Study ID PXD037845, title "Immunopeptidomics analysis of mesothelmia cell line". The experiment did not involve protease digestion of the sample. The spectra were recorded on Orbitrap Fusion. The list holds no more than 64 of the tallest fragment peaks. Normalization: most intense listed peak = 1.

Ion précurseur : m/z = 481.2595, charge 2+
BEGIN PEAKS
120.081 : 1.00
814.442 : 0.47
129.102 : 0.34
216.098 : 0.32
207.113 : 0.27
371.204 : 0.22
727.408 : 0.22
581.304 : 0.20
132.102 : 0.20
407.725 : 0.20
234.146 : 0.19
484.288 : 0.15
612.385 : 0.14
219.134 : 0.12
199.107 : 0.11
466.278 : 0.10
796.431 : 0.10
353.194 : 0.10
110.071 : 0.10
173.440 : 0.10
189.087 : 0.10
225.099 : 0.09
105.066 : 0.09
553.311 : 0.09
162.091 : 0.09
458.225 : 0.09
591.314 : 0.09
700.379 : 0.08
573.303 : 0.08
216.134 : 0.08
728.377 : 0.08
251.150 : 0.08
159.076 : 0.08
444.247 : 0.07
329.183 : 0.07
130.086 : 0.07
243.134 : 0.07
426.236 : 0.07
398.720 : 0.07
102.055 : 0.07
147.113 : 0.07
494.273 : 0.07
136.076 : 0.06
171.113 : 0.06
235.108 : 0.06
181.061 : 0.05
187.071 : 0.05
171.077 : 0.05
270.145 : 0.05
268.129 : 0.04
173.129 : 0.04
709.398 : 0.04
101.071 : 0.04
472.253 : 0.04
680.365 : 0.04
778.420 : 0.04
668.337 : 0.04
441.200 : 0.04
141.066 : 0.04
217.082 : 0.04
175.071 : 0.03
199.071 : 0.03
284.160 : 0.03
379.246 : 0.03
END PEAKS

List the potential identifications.
* FSDKLHSK | 99%

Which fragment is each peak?
120.08: immonium F; 814.44: y7; 129.10: y1-H2O; 207.11: a2; 371.20: y3; 727.41: y6; 407.73: y7 2+; 234.15: y2; 484.29: y4; 612.39: y5; 466.28: y4-H2O; 796.43: y7-H2O; 353.19: y3-H2O; 110.07: immonium H; 225.10: int. HS; 591.31: b5; 700.38: a6; 573.30: b5-H2O; 216.13: y2-H2O; 728.38: b6; 251.15: int. LH; 444.25: int. SDKL; 130.09: y1-NH3; 398.72: y7-H2O 2+; 147.11: y1; 494.27: int. DKLH; 235.11: b2; 709.40: y6-H2O; 472.25: parent-H2O 2+; 379.25: int. KLH

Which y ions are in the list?
y1, y2, y3, y4, y5, y6 and y7.

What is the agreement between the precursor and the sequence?
The theoretical m/z is 481.2587, which gives an error of +1.6 ppm.

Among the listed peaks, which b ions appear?
b2, b5 and b6.

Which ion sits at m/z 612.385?
It is y5 at m/z 612.385: the last 5 residues (KLHSK), charge 1+.